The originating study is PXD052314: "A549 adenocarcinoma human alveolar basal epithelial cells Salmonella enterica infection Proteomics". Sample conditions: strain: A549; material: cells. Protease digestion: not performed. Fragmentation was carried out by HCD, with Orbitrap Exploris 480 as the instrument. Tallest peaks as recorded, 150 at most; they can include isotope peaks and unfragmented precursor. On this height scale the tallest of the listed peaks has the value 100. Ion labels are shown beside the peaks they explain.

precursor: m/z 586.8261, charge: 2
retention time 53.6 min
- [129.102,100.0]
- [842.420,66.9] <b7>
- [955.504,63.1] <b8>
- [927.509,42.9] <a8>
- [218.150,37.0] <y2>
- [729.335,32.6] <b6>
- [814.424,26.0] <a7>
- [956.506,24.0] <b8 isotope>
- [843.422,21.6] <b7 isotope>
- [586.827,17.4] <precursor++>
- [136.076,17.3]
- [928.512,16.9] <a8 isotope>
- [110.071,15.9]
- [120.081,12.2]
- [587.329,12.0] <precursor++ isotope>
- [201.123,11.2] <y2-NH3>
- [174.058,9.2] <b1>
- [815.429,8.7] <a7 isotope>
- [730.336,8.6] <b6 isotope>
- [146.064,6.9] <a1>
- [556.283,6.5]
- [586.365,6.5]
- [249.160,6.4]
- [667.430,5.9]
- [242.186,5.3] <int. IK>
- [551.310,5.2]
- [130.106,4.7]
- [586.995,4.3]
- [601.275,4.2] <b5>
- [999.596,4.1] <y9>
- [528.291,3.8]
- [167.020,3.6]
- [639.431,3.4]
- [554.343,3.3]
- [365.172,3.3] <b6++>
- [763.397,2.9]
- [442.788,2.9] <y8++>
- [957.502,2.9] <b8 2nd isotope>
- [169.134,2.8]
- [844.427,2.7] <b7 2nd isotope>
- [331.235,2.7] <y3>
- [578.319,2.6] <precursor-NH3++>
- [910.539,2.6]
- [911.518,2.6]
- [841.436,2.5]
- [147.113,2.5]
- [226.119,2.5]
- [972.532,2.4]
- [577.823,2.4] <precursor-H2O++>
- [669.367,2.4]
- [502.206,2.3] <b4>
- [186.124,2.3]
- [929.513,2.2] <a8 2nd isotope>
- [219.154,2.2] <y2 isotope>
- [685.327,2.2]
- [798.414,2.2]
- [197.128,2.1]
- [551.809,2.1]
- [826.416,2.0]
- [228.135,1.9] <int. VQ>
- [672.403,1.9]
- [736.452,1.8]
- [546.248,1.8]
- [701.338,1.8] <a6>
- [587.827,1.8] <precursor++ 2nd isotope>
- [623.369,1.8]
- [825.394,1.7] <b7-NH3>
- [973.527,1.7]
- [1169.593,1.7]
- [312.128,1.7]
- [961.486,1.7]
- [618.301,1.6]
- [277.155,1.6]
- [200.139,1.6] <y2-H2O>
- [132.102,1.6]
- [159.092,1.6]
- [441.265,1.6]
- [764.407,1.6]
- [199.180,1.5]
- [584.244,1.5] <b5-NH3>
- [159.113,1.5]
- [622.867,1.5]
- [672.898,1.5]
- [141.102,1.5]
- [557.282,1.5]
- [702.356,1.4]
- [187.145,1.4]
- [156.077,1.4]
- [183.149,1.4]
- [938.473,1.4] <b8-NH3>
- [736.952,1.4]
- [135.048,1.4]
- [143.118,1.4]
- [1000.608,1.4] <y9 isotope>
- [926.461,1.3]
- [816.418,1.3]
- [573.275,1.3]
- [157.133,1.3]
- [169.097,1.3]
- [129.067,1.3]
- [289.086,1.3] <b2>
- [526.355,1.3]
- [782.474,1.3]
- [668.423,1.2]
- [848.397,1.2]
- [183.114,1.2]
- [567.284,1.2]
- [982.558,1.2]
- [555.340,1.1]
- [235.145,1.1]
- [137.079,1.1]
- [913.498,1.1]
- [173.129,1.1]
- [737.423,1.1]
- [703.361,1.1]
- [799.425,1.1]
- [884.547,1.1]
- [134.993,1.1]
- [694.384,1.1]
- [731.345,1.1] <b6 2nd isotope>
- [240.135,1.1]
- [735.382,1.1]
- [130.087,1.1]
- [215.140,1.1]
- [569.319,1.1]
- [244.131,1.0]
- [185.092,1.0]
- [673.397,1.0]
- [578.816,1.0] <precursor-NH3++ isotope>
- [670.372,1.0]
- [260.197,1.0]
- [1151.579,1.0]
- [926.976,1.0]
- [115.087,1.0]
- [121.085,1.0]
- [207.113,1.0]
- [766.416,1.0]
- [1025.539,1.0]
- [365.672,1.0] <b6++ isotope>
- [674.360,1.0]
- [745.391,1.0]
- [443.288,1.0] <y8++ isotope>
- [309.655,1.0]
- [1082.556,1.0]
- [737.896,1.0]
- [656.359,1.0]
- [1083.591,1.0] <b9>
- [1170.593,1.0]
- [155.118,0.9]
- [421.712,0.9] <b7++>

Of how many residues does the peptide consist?
10 residues long.

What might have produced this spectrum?
[+42.0106]-MDGRVQLIKA
Certainty: 0.99

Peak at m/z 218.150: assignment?
The m/z 218.150 peak is y2, meaning the last 2 residues (KA), charge 1+.

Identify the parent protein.
Retrotransposon Gag-like protein 8C (RTL8C, A6ZKI3, Homo sapiens), residues 1 to 10.

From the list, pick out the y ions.
y2, y3, y8 and y9.

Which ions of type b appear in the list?
b1, b2, b4, b5, b6, b7, b8 and b9.